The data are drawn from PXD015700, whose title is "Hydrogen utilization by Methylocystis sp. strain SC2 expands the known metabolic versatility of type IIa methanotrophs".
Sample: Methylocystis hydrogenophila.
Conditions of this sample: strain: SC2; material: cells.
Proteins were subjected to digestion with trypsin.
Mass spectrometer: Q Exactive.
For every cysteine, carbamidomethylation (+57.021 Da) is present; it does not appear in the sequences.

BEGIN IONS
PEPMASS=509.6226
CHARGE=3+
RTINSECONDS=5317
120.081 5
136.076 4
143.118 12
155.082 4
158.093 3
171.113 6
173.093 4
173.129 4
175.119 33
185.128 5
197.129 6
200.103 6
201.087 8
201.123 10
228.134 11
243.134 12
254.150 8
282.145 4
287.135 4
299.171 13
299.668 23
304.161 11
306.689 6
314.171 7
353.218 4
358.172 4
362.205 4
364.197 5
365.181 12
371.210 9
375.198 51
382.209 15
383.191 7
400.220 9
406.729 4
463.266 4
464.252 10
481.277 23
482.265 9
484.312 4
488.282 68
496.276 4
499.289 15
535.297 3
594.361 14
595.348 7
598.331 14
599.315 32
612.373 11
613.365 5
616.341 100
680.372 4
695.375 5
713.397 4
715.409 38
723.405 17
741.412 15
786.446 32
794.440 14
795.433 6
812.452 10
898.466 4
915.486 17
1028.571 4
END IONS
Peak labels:
* 143.118 = AV-CO internal
* 158.093 = y1-NH3
* 171.113 = AV internal
* 173.093 = EA-CO internal
* 173.129 = VT-CO internal
* 175.119 = y1
* 185.128 = LA internal
* 200.103 = b2
* 201.087 = EA internal
* 201.123 = VT internal
* 228.134 = VQ internal
* 243.134 = LE internal
* 282.145 = b3-NH3
* 287.135 = y2-NH3
* 299.171 = b3
* 299.668 = y5-H2O^2
* 304.161 = y2
* 314.171 = LEA internal
* 358.172 = y3-NH3
* 375.198 = y3
* 382.209 = b4-H2O
* 383.191 = b4-NH3
* 400.220 = b4
* 481.277 = b5-H2O
* 482.265 = b5-NH3
* 488.282 = y4
* 499.289 = b5
* 594.361 = b6-H2O
* 595.348 = b6-NH3
* 598.331 = y5-H2O
* 599.315 = y5-NH3
* 612.373 = b6
* 616.341 = y5
* 715.409 = y6
* 723.405 = b7-H2O
* 741.412 = b7
* 786.446 = y7
* 794.440 = b8-H2O
* 812.452 = b8
* 898.466 = y8-NH3
* 915.486 = y8
* 1028.571 = y9
Proposed peptide: QAVTVLEAVQLAER 99%
Calculated mass: 1525.8464 Da; Precursor mass error: -0.3 ppm; Intensity explained: 85%; Backbone bonds with an ion: 12 of 13; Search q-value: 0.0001; Protein: Small ribosomal subunit protein uS4 (rpsD, A0ABX6EM58); Position in protein: 149-162; Measured neutral mass: 1525.846 Da; Residues the ladder does not order: Q1-A2